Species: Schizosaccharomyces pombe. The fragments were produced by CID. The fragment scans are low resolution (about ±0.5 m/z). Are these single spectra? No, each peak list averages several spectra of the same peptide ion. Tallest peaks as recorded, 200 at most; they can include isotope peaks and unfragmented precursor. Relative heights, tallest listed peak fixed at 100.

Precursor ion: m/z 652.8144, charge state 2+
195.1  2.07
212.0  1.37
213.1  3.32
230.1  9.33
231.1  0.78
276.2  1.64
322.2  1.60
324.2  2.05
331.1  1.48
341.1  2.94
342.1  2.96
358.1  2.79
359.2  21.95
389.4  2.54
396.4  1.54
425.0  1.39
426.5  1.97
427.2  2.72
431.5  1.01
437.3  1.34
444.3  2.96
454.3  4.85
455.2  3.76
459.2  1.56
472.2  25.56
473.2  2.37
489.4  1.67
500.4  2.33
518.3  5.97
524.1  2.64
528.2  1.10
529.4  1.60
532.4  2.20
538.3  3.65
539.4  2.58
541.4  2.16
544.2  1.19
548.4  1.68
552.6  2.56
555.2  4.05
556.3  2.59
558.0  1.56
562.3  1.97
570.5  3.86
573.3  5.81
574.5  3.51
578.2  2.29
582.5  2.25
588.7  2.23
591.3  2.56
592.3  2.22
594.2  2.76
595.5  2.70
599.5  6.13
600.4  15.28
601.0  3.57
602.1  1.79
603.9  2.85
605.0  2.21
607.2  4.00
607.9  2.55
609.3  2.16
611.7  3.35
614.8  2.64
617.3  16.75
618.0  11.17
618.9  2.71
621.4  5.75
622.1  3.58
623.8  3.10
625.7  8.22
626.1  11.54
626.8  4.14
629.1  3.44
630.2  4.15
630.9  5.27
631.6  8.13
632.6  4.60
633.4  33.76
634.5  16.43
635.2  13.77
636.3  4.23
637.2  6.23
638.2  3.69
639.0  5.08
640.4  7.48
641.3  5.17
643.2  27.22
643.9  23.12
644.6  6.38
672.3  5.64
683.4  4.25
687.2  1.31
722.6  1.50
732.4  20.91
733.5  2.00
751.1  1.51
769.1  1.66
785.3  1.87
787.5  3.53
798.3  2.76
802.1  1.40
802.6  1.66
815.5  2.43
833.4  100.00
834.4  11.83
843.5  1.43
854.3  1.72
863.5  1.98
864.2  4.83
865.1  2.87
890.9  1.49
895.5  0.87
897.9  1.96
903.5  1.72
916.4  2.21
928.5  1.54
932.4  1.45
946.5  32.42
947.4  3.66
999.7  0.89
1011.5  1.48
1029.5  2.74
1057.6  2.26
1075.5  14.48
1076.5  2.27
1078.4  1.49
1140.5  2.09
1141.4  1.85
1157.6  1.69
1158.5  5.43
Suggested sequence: NDEITVDELEK (confidence 99%)
Modifications: none; Explained intensity: 52%; Bond coverage: 9 of 10; Protein match: Multifunctional tryptophan biosynthesis protein (trp1, Q92370); Position in protein: 59-69
What each peak is: 833.4 = y7, 633.4 = y5, 946.5 = y8, 472.2 = b4, 643.9 = precursor-H2O++, 359.2 = b3, 732.4 = y6, 634.5 = y5 iso1, 1075.5 = y9, 834.4 = y7 iso1, 230.1 = b2, 518.3 = y4, 573.3 = b5, 672.3 = b6, 1158.5 = b10, 454.3 = b4-H2O, 555.2 = b5-H2O, 947.4 = y8 iso1, 787.5 = b7, 213.1 = b2-NH3, 342.1 = b3-NH3, 444.3 = a4, 341.1 = b3-H2O, 1029.5 = b9, 389.4 = y3, 815.5 = y7-H2O, 473.2 = b4 iso1, 1076.5 = y9 iso1, 1057.6 = y9-H2O, 916.4 = b8, 1140.5 = b10-H2O, 733.5 = y6 iso1, 1141.4 = b10-H2O iso1